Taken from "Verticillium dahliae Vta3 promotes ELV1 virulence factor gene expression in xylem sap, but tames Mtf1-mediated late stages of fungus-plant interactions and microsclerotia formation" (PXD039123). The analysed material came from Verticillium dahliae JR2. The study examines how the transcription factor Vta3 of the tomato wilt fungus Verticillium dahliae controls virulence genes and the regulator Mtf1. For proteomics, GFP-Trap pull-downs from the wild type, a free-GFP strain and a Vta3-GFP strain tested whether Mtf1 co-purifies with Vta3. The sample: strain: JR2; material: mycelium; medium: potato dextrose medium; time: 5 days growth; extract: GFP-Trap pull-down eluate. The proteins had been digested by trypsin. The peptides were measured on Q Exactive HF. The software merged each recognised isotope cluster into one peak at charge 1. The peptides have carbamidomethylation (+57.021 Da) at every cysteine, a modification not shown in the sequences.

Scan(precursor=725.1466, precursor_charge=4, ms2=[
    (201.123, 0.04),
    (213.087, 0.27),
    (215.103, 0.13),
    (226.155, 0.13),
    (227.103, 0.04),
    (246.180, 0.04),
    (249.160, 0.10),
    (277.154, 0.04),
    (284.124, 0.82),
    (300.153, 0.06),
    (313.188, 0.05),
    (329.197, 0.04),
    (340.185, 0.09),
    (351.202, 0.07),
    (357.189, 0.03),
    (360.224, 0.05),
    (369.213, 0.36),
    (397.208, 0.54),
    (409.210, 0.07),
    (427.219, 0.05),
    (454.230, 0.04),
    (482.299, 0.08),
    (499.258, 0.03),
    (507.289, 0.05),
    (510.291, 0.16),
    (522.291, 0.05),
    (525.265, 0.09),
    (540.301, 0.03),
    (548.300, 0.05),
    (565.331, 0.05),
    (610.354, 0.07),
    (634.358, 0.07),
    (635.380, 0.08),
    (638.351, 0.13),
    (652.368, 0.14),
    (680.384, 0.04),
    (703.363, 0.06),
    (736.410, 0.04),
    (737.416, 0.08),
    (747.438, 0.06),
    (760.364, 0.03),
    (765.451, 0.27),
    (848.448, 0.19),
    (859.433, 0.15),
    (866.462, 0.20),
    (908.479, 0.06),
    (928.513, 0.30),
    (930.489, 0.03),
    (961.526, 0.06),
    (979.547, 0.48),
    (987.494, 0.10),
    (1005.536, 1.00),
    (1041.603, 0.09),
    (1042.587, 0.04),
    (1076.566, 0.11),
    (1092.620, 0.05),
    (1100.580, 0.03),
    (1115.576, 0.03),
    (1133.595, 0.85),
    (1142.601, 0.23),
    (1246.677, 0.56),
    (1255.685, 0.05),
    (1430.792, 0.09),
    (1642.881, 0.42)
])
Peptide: VDPKPELSIYLPDAIIGAPSGEKFNVK (99%)
Modifications: none; Formula: C134H213N31O40; Theoretical neutral mass: 2896.5586 Da; Matched intensity: 75%; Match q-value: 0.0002; Protein match: PH domain-containing protein (BJF96_g2798, A0A2J8E8X4); Protein positions: 345-371; Precursor neutral mass: 2896.557 Da
Identified fragments:
* 1005.536 = y9
* 1133.595 = y11
* 284.124 = int PDA
* 1246.677 = y12
* 397.208 = int LPDA
* 979.547 = b9
* 1642.881 = y16
* 213.087 = int DP
* 1142.601 = b10
* 866.462 = b8
* 848.448 = b8-H2O
* 510.291 = int PDAII
* 652.368 = int PKPELS
* 226.155 = int PK
* 215.103 = b2
* 1076.566 = y10
* 249.160 = int IY-CO
* 340.185 = int PEL
* 1430.792 = y14
* 635.380 = y5
* 908.479 = y8
* 300.153 = int DAI
* 703.363 = int PELSIY
* 961.526 = b9-H2O
* 427.219 = int PELS
* 548.300 = y16+++
* 1255.685 = b11
* 565.331 = int PKPEL
* 507.289 = y4
* 360.224 = y3
* 277.154 = int IY
* 227.103 = int PE
* 680.384 = y13++
* 246.180 = y2
* 201.123 = int LS
* 540.301 = int PELSI
* 1115.576 = y11-H2O